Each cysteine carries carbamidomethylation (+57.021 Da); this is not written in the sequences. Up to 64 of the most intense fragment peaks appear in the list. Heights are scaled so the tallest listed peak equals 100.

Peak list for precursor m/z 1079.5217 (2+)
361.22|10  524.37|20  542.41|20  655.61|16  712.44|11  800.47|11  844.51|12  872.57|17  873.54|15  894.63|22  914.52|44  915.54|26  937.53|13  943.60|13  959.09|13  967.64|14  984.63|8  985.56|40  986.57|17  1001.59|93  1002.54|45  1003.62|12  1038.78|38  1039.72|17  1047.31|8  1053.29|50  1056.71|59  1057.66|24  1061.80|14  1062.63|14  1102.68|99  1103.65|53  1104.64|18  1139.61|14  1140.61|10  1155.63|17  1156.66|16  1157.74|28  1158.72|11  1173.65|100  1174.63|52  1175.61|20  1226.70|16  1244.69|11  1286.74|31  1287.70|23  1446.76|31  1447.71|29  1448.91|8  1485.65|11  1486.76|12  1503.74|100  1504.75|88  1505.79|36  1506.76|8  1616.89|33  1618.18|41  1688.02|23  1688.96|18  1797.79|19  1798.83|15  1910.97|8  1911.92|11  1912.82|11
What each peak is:
361.22 → y3
524.37 → y4 or b5-H2O
542.41 → b5
655.61 → b6
712.44 → b7
800.47 → y6
844.51 → a8 or y15(2+)
872.57 → b8
914.52 → y7
915.54 → y7 13C
967.64 → b9-H2O
984.63 → y8-NH3
985.56 → b9
986.57 → b9 13C
1001.59 → y8
1002.54 → y8 13C
1056.71 → b10
1057.66 → b10 13C
1102.68 → y9
1103.65 → y9 13C
1139.61 → b11-H2O
1140.61 → b11-H2O 13C
1155.63 → y10-H2O
1157.74 → b11
1158.72 → b11 13C
1173.65 → y10
1174.63 → y10 13C
1226.70 → b12-H2O
1244.69 → b12
1286.74 → y11
1287.70 → y11 13C
1446.76 → y12
1447.71 → y12 13C
1486.76 → y13-NH3
1503.74 → y13
1504.75 → y13 13C
1616.89 → y14
1688.02 → y15
1688.96 → y15 13C
1797.79 → b16
1798.83 → b16 13C
1910.97 → b17
1911.92 → b17 13C
Possible identities:
#1 LEEVALGCLATSNM[+15.9949]EYLTK (0.99)
Modifications: oxidation on M14 | Molecular formula: C92H152N22O33S2 | Precursor error: -2.1 ppm | Matched intensity: 77% | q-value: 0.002 | From protein: PDZ domain-containing protein 8 (Pdzd8, B9EJ80) | Species: Mus musculus | Order taken from the database: L1-V4, M14-Y16, T18-K19

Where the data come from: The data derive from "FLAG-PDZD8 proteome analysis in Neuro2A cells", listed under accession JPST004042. Sample source (organism): Mus musculus. Conditions of this sample: strain: Neuro2A; material: cells; extract: anti-FLAG immunoprecipitate, SDS-PAGE separated. The proteins underwent trypsin digestion. Spectra from LTQ Orbitrap. The fragment scans are low resolution (about ±0.5 m/z).